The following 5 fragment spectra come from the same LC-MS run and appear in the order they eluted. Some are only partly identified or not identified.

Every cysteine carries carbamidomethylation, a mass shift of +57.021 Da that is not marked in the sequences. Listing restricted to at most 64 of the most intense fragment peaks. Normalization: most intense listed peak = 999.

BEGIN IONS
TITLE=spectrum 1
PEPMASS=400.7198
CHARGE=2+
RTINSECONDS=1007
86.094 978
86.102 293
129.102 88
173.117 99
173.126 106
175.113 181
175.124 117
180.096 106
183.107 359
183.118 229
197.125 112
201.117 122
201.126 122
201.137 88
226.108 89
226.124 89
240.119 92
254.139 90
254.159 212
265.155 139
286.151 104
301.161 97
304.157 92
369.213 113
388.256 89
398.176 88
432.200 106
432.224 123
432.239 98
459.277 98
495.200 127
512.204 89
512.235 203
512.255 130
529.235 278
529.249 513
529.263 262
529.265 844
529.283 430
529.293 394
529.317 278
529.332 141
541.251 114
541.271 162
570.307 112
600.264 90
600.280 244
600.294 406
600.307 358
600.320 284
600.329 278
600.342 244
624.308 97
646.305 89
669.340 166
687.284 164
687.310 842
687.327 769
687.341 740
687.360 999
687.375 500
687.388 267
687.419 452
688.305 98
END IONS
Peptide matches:
#1 ISAPQER 0.95
Precursor error: +7.8 ppm; Bonds covered: 6 of 6; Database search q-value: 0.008; Precursor neutral mass: 799.425 Da; Stretches of unproven order: none
Peak identities:
L/I immonium	86.09
a2	173.13
y1	175.12
b2-H2O	183.12
b2	201.13
b3-H2O	254.16
y2-H2O	286.15
y2	304.16
b4	369.21
y3	432.22
y4-NH3	512.26
y4	529.27
y5	600.31
y6-H2O	669.34
y6	687.34

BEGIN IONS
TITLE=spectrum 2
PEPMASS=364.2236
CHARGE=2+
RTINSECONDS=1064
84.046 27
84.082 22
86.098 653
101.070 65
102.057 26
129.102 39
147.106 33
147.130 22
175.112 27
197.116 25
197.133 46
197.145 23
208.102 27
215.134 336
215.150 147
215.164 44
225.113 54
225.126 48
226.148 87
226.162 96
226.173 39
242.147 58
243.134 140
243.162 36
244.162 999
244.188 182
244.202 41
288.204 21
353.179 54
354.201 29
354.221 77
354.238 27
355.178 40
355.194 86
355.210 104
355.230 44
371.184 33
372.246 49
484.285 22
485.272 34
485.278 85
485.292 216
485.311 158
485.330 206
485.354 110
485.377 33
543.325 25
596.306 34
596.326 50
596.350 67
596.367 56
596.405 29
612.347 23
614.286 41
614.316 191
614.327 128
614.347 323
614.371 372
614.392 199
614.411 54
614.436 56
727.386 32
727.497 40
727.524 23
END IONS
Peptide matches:
#1 IEGLAPK 0.30
#2 IEVAAPK 0.25
#3 other 0.45
Another sequence also explains some of the peaks.
Precursor neutral mass: 726.433 Da
Peak identities (best match):
E-H2O immonium	84.05
K-NH3 immonium	84.08
L/I immonium	86.10
E immonium	102.06
y1-H2O	129.10
a2	215.13
b2-H2O	225.13
int(GLA)	242.15
b2	243.13
y5++	243.16
y2	244.16
precursor-H2O++	355.21
b5	484.29
y5	485.31
y6-H2O	596.35
y6	614.35

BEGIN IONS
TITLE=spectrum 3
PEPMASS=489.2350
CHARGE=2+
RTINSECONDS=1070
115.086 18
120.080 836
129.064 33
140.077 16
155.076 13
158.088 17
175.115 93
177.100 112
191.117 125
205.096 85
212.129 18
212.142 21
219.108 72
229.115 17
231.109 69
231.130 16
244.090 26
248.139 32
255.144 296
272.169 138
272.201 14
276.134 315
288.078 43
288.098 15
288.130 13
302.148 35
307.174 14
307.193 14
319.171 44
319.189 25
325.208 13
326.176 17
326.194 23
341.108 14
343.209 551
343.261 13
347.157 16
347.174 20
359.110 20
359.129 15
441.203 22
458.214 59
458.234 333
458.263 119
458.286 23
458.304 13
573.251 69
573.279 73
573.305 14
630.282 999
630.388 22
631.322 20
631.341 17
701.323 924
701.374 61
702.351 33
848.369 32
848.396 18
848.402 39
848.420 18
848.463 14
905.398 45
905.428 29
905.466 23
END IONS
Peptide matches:
#1 QFHAM(+15.99)ATR 0.45
#2 other 0.55
Precursor neutral mass: 976.455 Da
Peak identities:
F immonium	120.08
y1-NH3	158.09
y1	175.12
a2	248.14
b2	276.13
y6	702.35

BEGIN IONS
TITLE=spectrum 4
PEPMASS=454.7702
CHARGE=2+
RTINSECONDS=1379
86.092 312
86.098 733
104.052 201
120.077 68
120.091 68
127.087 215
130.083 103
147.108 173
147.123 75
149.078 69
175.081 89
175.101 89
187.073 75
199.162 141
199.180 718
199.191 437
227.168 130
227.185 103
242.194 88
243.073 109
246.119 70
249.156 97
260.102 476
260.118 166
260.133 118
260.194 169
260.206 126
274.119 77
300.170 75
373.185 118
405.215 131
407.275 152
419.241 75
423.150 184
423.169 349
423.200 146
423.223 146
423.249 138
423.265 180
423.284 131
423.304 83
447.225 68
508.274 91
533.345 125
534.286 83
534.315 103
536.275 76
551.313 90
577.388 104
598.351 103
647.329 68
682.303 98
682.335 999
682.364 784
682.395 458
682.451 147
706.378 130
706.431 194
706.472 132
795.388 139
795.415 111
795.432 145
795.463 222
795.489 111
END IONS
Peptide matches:
#1 LIMQYLK 0.85
#2 ILMQYLK 0.10
Mass alone cannot separate the I and L versions.
Precursor error: +6.3 ppm; Bonds covered: 6 of 6; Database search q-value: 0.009; Precursor neutral mass: 907.526 Da; Stretches of unproven order: none
Peak identities (best match):
L/I immonium	86.10
M immonium	104.05
y1-NH3	130.08
y1	147.11
a2	199.18
b2	227.17
y2	260.19
int(IMQ)	373.19
int(QYL)	405.22
int(MQY)	423.17
y3	423.27
y4-NH3	534.29
y4	551.31
y5	682.36
y6	795.43

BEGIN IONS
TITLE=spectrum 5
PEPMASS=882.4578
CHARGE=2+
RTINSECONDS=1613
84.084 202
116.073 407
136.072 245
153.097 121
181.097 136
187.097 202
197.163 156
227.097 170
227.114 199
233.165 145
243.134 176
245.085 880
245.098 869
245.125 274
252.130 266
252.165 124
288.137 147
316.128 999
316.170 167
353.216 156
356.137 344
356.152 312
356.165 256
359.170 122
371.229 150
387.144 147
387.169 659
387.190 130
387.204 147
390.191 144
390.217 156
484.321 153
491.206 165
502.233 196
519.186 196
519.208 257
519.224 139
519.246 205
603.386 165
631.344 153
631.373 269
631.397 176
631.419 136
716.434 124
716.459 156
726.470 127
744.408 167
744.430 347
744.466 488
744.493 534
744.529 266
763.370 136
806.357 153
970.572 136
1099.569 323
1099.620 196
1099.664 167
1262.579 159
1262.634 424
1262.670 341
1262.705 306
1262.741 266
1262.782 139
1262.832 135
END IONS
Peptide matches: no peptide assigned
Precursor neutral mass: 1762.901 Da

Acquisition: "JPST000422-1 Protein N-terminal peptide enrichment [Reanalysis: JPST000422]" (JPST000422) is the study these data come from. Development of CHAMP, a method enriching protein N-terminal peptides by TrypN digestion followed by strong cation exchange chromatography without chemical derivatization. These runs are gradient SCX fractions of TrypN-digested HEK293T cell lysate peptides, each analysed by nanoLC-MS/MS to map where N-terminal and internal peptides elute. Recorded for this sample: run type: fraction series; organism: Homo sapiens; strain: HEK293T; material: cells; extract: TrypN digest, SCX salt gradient fractionation; fraction: SCX fraction 20. enzyme=trypsin. The mass spectrometer used for acquisition was Orbitrap Fusion Lumos.